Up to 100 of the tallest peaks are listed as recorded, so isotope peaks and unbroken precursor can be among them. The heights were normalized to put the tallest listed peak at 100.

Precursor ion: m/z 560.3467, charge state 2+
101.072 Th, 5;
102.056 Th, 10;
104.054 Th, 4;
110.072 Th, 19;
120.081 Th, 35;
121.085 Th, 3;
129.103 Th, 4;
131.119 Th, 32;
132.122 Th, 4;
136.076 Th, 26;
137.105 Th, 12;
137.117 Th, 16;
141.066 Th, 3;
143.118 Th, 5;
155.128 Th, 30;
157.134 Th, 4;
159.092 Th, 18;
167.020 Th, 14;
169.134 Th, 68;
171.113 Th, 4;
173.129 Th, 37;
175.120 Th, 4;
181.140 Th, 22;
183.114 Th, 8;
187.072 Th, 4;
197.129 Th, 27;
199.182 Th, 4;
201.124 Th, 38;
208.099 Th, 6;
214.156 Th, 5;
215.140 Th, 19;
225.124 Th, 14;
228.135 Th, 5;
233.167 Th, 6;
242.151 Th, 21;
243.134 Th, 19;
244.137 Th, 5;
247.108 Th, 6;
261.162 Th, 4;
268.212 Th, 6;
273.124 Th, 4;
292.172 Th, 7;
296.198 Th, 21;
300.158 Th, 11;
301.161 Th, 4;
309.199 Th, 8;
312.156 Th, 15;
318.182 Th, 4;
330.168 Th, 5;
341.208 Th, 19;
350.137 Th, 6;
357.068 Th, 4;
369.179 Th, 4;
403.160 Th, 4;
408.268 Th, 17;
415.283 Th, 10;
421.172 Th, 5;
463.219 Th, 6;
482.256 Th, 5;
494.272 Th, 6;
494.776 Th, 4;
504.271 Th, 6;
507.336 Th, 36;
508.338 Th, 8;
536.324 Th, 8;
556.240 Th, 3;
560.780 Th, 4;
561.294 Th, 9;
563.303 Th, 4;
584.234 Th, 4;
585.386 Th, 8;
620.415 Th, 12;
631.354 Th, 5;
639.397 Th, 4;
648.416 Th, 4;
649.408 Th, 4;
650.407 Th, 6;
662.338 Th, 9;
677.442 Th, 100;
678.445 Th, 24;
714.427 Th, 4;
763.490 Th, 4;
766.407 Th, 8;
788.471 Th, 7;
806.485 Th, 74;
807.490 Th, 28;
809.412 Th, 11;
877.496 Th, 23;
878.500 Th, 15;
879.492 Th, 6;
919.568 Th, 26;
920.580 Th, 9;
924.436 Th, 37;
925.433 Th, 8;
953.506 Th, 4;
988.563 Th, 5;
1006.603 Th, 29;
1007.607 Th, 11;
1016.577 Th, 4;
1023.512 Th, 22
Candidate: LSLEGIVVQR(+6)
Confidence in the match: very high, 99%
Theoretical neutral mass: 1118.6755 Da; Intensity explained: 42%; Backbone bonds with an ion: 9 of 9; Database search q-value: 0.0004; Species: Homo sapiens; Stretches of unproven order: none
Peak identities:
| m/z | ion |
|---|---|
| 101.07 | imm(Q) |
| 102.06 | imm(E) |
| 173.13 | a2 |
| 181.14 | y1 |
| 183.11 | b2-H2O |
| 201.12 | b2 |
| 292.17 | y2-NH3 |
| 296.20 | b3-H2O |
| 300.16 | LEG internal |
| 301.16 | LEG internal 13C |
| 309.20 | y2 |
| 312.16 | SLE-H2O internal |
| 330.17 | SLE internal |
| 408.27 | y3 |
| 507.34 | y4 |
| 508.34 | y4 13C |
| 620.42 | y5 |
| 677.44 | y6 |
| 678.45 | y6 13C |
| 788.47 | y7-H2O |
| 806.49 | y7 |
| 807.49 | y7 13C |
| 919.57 | y8 |
| 1006.60 | y9 |
| 1007.61 | y9 13C |

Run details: Species sampled: Homo sapiens. Quantitative proteomic characterization of stomach (gastric) cancer cell lines using a SILAC-labelled reference proteome as an internal standard. Several gastric cancer cell lines (SNU-1, SNU-5, SNU-16, MKN-45, MKN-74) were analysed with replicates and peptide fractionation. The sample: strain: SNU-16; material: cells; health: stomach cancer; fraction: fraction 6. The peptides come from proteins digested with trypsin. Mass spectrometer Q Exactive, fragmentation HCD.